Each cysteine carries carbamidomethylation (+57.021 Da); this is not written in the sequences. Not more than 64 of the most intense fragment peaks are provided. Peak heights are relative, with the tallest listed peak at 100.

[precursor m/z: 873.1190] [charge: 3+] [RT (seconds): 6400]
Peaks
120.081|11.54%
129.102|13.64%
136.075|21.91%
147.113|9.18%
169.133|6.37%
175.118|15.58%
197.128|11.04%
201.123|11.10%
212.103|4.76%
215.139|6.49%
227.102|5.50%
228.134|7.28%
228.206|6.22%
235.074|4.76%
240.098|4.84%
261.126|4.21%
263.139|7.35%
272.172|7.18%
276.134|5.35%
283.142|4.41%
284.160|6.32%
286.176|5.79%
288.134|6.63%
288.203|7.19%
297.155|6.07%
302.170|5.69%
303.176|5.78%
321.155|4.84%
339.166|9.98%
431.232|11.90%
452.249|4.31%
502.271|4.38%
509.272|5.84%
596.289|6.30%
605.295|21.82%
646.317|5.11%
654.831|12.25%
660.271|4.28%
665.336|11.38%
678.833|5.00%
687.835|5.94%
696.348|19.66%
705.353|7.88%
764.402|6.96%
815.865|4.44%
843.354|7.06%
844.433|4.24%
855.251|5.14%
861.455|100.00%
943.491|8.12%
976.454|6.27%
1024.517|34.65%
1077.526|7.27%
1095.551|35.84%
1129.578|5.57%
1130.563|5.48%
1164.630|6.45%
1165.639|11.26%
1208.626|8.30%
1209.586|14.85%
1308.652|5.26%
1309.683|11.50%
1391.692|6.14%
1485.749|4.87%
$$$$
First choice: TSLVQHNDSLNVTLAYPVYAQQR
Probability: 0.98
Other candidates: none close
Elemental formula: C115H181N33O37; Calculated monoisotopic mass: 2616.3296 Da; Precursor error: +2.1 ppm; Bond coverage: 12 of 22; Protein's organism: Homo sapiens; Neutral mass: 2616.335 Da
Peak assignments: 175.118 y1; 303.176 y2; 431.232 y3; 502.271 y4; 665.336 y5; 764.402 y6; 861.455 y7; 1024.517 y8; 1309.683 y11; 302.170 b3; 1209.586 b11; 605.295 b11(2+); 1308.652 b12; 654.831 b12(2+); 705.353 b13(2+); 844.433 y7-NH3; 284.160 b3-H2O; 1077.526 b10-H2O; 596.289 b11-H2O(2+); 646.317 b12-NH3(2+); 1391.692 b13-H2O; 696.348 b13-H2O(2+); 169.133 PV-CO internal; 197.128 PV internal; 201.123 SL internal; 215.139 TL internal; 228.134 VQ internal; 263.139 VY internal; 286.176 TLA internal; 136.075 immonium Y

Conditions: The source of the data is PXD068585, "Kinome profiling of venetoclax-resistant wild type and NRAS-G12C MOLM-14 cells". Biological source: Homo sapiens. Sample details: strain: MOLM-14; material: cells; genotype: NRAS G12C; extract: multiplexed kinase inhibitor bead enrichment. The protease used was trypsin. Fragmentation: HCD; instrument: Q Exactive HF.